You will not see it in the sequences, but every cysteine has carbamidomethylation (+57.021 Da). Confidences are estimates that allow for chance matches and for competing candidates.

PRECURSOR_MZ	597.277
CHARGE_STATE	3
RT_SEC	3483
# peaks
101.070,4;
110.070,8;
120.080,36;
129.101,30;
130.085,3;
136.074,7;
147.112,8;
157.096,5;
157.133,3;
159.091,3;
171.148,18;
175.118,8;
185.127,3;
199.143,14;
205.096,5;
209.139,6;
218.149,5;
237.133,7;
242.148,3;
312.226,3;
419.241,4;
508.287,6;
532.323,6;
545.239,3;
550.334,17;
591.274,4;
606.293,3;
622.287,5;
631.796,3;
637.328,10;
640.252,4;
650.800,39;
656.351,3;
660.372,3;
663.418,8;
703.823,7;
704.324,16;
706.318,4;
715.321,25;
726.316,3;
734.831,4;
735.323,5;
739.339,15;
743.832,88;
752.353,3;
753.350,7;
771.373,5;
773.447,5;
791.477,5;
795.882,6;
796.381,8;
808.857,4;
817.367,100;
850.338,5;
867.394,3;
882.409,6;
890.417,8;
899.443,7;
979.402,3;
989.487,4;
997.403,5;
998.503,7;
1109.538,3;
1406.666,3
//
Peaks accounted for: 175.118 -> y1 +R, 508.287 -> y4 +GYL, 637.328 -> y5 +E, 752.353 -> y6 +D, 867.394 -> y7 +D, 622.287 -> y10(2+) +GYR, 650.800 -> y11(2+) +G, 715.321 -> y12(2+) +E, 743.832 -> y13(2+) +G, 817.367 -> y14(2+) +F, 157.096 -> b2 +GV, 735.323 -> y6-NH3, 706.318 -> y12-H2O(2+), 734.831 -> y13-H2O(2+), 808.857 -> y14-NH3(2+), 129.101 -> a2, 591.274 -> p-H2O(3+), 205.096 -> int(FG), 120.080 -> immonium F, 136.074 -> immonium Y
Peptide: GVFGEGGYRDDEGYLR
Certainty: very high
Monoisotopic mass: 1788.8067 Da | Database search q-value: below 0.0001 | Source protein: K Homology domain-containing protein (TGME49_209210, S8FEY2) | Order not shown by the fragments: G1-V2, G7-R9, G13-L15
Further peaks fit a co-eluting peptide: VVIAGSGSEVHFCVEAK (3+, m/z 596.97): 147.112 -> y1, 199.143 -> b2, 218.149 -> y2, 312.226 -> b3, 606.293 -> y5, 890.417 -> y7, 989.487 -> y8

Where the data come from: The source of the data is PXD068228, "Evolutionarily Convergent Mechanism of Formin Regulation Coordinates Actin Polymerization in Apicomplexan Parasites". Source organism: Toxoplasma gondii ME49. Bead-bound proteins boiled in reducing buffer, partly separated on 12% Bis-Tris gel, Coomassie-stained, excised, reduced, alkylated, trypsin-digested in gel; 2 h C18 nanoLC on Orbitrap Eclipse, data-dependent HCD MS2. Conditions of this sample: strain: ME49; extract: in-gel tryptic digest. The enzyme used for digestion was trypsin. The measurements were made on Orbitrap Eclipse.